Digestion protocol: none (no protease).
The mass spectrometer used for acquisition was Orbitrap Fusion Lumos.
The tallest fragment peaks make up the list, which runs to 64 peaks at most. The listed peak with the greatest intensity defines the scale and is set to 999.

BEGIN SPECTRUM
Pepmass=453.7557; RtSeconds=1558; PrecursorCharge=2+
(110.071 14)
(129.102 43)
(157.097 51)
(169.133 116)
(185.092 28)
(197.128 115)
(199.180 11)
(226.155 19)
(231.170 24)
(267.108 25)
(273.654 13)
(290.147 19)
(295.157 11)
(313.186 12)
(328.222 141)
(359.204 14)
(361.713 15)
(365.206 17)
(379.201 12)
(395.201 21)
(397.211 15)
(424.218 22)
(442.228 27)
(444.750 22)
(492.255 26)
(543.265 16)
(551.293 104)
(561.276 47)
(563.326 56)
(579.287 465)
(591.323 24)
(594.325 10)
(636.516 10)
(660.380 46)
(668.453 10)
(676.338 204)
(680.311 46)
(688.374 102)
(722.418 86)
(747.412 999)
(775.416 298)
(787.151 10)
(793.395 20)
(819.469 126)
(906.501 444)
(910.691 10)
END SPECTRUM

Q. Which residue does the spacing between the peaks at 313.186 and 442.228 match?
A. Delta = 129.042; match: glutamate (E) (residue mass 129.043).

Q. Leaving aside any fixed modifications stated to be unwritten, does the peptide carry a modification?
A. None.

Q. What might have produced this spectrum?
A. SPKEHPVL
Confidence in the match: 0.99

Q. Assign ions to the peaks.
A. {"231.170": "y2", "328.222": "y3", "594.325": "y5", "722.418": "y6", "361.713": "y6(2+)", "819.469": "y7", "185.092": "b2", "313.186": "b3", "442.228": "b4", "579.287": "b5", "290.147": "b5(2+)", "676.338": "b6", "775.416": "b7", "424.218": "b4-H2O", "561.276": "b5-H2O", "379.201": "b7-H2O(2+)", "157.097": "a2", "551.293": "a5", "747.412": "a7", "444.750": "prec-H2O(2+)", "906.501": "prec", "169.133": "internal PV-CO", "197.128": "internal PV", "226.155": "internal PK", "267.108": "internal EH", "395.201": "internal KEH", "492.255": "internal PKEH", "688.374": "internal PKEHPV", "110.071": "immonium H"}